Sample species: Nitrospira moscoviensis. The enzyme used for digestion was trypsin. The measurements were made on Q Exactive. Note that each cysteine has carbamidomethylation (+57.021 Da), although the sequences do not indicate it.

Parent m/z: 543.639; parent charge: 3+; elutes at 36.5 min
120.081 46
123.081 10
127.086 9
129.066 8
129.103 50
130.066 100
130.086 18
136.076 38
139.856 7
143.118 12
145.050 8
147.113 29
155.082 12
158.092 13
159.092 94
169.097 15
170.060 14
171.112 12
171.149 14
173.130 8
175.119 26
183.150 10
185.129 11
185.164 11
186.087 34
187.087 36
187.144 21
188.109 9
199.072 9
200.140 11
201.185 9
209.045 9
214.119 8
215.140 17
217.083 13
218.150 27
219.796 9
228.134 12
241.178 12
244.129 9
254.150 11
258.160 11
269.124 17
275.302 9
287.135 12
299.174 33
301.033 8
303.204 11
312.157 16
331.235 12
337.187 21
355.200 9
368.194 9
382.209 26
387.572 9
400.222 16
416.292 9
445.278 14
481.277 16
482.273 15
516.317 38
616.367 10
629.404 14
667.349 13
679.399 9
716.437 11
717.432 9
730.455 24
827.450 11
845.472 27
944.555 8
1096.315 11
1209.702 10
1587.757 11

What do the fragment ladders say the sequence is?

The precursor, m/z 543.639 with charge state 3+, has neutral mass 1627.895 Da.

Reading from the C-terminal end, the y series starts at water plus a proton (19.018):
y1 147.113: +128.095 = K
y2 218.150: +71.037 = A
y3 331.235: +113.085 = L/I
y4 445.278: +114.043 = N
y5 516.317: +71.039 = A
y6 629.404: +113.087 = L/I
y7 730.455: +101.051 = T
y8 845.472: +115.017 = D
y9 944.555: +99.083 = V
How far from the last y ion to MH+? 684.35 = a stretch of undetermined residues

b series read N-terminus first; origin at a proton (1.007):
b2 186.087: +185.080 = possibly A + N, or G + Q
b3 287.135: +101.048 = T
b4 400.222: +113.087 = L/I

b 400.222 plus y 944.555 differs from the neutral mass plus two protons by 285.13 = possibly E + R, or V + W

What the steps support is <185.080>TL<285.13>VDTLANLAK; they leave the rest open. I and L are not distinguished.

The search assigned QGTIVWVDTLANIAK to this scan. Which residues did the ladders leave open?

Gap 185.080 -> QG (185.080)
Gap 285.13 -> VW (285.148)
The whole peptide comes to 1627.893 Da, against 1627.895 measured.

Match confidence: 0.99
Annotated peaks: y1 (147.113), y2 (218.150), y3 (331.235), y4 (445.278), y5 (516.317), y6 (629.404), y7 (730.455), y8 (845.472), y9 (944.555), b2 (186.087), b3 (287.135), b4 (400.222), y1-H2O (129.103), y1-NH3 (130.086), y2-H2O (200.140), y8-H2O (827.450), b3-H2O (269.124), b4-H2O (382.209), b5-H2O (481.277), b6-H2O (667.349), a2 (158.092), internal LAN (299.174), immonium W (159.092)